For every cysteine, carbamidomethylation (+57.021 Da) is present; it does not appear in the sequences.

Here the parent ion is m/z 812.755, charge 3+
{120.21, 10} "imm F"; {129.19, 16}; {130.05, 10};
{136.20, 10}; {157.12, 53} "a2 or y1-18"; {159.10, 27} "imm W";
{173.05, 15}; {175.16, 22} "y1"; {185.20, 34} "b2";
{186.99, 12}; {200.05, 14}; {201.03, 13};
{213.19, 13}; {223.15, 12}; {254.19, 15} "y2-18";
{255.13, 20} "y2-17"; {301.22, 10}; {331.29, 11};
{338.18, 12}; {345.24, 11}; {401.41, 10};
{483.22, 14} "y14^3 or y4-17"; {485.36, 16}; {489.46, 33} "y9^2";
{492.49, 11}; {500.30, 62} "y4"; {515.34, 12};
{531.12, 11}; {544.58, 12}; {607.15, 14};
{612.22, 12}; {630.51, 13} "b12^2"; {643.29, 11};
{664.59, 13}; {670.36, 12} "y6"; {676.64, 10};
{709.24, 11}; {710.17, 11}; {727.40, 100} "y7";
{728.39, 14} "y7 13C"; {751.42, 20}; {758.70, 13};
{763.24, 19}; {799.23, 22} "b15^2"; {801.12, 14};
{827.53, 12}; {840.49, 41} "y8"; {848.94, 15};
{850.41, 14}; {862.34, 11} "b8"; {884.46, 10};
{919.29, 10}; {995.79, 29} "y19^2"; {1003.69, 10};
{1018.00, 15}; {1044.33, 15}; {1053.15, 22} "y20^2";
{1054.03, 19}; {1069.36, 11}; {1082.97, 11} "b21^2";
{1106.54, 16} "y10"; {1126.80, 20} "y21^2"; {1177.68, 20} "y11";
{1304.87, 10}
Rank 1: ALFDGGWDKVGLAEHLGGIPMPR (confidence 99%)
Modified residues: none
Molecular formula: C111H170N30O30S
Calculated mass: 2435.2420 Da
Intensity explained: 55%
Backbone bonds with an ion: 13 of 22
Residues the ladder does not order: A1-L2, G5-D8, K9-L12, G18-I19, P20-M21

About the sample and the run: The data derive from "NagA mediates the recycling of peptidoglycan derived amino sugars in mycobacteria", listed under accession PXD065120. The sample was obtained from Mycolicibacterium smegmatis. Conditions of this sample: material: whole cells; medium: Middlebrook 7H9; time: mid-exponential phase (OD600 0.8); genotype: wild type. The peptides result from digestion with trypsin. Measured on Orbitrap Fusion. Low-resolution MS/MS; allow 0.5 m/z on fragment masses.